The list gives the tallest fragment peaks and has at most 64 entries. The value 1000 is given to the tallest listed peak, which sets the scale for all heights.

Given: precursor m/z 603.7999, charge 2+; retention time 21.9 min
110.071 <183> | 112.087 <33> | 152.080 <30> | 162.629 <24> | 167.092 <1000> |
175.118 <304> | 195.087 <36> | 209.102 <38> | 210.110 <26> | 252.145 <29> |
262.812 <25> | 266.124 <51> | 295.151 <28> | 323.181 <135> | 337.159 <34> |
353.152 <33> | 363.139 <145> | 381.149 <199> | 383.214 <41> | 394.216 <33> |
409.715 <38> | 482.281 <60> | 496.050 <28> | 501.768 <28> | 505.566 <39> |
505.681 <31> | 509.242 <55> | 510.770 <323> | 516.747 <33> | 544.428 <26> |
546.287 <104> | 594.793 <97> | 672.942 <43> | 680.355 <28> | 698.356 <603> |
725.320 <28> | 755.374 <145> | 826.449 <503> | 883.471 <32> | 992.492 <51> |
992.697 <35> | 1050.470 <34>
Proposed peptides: no confident match
Precursor neutral mass: 1205.585 Da

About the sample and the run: Species listed for the study: Mycobacterium tuberculosis and Homo sapiens. Experimental condition: extract: FASP tryptic digest. Digestion was done with trypsin. Fragmentation by HCD; spectra measured on Q Exactive.